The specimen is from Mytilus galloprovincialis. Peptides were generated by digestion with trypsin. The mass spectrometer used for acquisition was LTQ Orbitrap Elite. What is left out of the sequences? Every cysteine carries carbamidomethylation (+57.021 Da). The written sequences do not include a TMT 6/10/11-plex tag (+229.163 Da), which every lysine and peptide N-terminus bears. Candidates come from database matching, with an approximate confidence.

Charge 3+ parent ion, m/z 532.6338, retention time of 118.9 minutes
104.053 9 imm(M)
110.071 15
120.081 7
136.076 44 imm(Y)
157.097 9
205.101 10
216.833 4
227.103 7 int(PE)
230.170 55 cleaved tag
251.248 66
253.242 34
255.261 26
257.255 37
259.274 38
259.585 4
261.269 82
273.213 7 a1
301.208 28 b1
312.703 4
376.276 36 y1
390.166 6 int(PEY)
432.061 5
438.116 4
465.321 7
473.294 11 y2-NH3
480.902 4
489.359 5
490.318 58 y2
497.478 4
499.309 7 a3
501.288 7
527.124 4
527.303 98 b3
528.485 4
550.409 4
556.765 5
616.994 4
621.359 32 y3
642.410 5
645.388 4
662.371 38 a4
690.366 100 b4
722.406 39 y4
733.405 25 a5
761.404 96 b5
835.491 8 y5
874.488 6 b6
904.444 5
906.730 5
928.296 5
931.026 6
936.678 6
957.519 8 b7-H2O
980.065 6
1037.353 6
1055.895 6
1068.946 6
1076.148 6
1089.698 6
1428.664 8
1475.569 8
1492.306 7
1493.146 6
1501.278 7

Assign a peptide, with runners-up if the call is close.
APEYALTMNK
Conf.: 0.99
Competing matches: none found